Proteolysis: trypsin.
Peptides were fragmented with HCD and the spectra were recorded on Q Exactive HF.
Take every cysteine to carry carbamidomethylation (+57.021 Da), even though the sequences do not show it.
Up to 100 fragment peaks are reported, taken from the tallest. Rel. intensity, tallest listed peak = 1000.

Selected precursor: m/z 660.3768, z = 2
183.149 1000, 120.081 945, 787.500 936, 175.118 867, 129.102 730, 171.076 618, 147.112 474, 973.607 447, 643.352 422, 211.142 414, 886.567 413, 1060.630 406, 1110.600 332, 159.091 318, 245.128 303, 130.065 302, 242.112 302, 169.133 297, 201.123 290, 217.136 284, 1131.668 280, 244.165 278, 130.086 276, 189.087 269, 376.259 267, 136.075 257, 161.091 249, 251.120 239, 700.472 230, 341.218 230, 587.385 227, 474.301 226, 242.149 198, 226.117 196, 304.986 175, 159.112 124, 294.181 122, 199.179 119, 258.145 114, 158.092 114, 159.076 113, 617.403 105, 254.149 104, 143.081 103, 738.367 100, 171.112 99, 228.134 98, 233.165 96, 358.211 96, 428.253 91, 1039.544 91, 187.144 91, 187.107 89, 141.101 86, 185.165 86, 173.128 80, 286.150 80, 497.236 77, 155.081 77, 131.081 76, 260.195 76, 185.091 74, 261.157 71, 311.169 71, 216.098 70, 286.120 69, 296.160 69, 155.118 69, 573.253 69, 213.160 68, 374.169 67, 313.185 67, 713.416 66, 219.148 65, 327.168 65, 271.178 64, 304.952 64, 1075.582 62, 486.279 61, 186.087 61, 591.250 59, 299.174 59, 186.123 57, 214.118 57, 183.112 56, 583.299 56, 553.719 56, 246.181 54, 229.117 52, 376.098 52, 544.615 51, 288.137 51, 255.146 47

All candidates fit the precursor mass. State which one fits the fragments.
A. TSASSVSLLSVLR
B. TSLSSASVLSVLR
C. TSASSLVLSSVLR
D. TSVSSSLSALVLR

Result: A, TSASSVSLLSVLR. Matched ions (b and y): 10 for A, 5 for B, 7 for C and 3 for D.

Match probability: 99%
Peak identities: 158.092 (y1-NH3); 161.091 (a2); 171.076 (b2-H2O); 175.118 (y1); 189.087 (b2); 242.112 (b3-H2O); 271.178 (y2-NH3); 474.301 (y4); 587.385 (y5); 700.472 (y6); 787.500 (y7); 886.567 (y8); 973.607 (y9); 1060.630 (y10); 1131.668 (y11)